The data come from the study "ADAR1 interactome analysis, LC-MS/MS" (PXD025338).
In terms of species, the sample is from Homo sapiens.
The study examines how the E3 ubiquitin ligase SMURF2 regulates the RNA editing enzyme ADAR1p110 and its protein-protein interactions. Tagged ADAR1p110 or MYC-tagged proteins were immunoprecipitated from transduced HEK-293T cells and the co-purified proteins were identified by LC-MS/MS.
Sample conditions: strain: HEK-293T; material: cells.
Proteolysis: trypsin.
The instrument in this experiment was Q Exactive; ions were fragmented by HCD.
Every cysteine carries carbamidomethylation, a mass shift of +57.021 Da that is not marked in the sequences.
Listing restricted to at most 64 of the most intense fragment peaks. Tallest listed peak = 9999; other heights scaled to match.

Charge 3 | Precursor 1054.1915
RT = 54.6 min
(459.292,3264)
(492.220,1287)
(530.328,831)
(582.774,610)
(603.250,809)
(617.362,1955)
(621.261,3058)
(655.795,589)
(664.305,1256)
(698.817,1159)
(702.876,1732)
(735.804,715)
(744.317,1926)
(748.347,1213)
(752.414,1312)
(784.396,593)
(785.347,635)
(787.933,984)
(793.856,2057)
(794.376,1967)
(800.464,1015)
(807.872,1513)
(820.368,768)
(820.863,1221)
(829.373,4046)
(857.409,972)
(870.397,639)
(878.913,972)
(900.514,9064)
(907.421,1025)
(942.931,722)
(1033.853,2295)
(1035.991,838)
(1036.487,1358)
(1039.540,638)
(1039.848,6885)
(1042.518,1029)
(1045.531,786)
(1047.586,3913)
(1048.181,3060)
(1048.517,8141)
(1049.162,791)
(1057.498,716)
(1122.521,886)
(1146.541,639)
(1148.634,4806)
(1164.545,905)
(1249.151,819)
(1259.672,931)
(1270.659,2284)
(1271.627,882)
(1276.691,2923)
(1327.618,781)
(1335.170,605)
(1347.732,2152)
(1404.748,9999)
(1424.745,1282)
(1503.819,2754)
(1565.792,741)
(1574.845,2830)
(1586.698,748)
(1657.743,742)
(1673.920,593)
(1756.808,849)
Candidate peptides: {"EGPAHEPK(+43.01)FQYCVAVGAQTFPSVSAPSKK": 0.65, "anything else": 0.35}
Peak labels:
459.292  y4
492.220  b5
530.328  y5
582.774  b10²⁺
603.250  b6-H2O
617.362  y6
621.261  b6
655.795  b11-NH3²⁺
664.305  b11²⁺
702.876  y14²⁺
735.804  b12-NH3²⁺
744.317  b12²⁺
752.414  y15²⁺
785.347  b13-NH3²⁺
787.933  y16²⁺
793.856  b13²⁺
820.368  b14-H2O²⁺
820.863  b14-NH3²⁺
829.373  b14²⁺
870.397  b15-NH3²⁺
878.913  b15²⁺
900.514  y9
907.421  b16²⁺
942.931  b17²⁺
1036.487  b9
1047.586  y10
1048.181  precursor-H2O³⁺
1048.517  precursor-NH3³⁺
1057.498  b19²⁺
1122.521  b20-NH3²⁺
1146.541  b10-H2O
1148.634  y11
1164.545  b10
1259.672  y12-NH3
1270.659  y23²⁺
1276.691  y12
1327.618  b11
1335.170  y24²⁺
1347.732  y13
1404.748  y14
1503.819  y15
1574.845  y16
1586.698  b13
1657.743  b14
1673.920  y17
1756.808  b15